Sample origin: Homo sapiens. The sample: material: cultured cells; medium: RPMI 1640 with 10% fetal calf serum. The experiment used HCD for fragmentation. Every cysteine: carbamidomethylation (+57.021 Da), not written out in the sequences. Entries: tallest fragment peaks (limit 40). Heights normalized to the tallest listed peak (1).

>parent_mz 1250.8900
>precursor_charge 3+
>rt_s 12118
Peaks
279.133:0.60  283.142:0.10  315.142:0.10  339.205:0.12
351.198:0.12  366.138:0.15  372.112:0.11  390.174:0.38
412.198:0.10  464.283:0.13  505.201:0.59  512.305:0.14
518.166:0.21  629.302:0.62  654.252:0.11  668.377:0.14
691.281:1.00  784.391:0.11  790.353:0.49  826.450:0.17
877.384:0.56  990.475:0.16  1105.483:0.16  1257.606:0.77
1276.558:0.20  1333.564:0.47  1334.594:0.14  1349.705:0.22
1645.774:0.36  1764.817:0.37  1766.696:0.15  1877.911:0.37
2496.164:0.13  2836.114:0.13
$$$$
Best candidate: GAWPSTLLSVQNVIDCGNAGSCEGGNDLSVWDYAH at M+1 (0.55); GAWPSTLLSVQN(+0.98)VIDCGNAGSCEGGNDLSVWDYAH (0.15); GAWPSTLLSVQNVIDCGN(+0.98)AGSCEGGNDLSVWDYAH (0.10); GAWPSTLLSVQ(+0.98)NVIDCGNAGSCEGGNDLSVWDYAH (0.10)
Protein's organism: Homo sapiens
Assignments under the best match: 691.28 [y5], 505.20 [y4], 877.38 [y7], 790.35 [y6], 1333.56 [y12], 390.17 [y3], 1276.56 [y11], 826.45 [b8], 1105.48 [y9], 990.48 [y8], 1766.70 [y16], 512.31 [int(PSTLL)], 412.20 [b4], 315.14 [b3]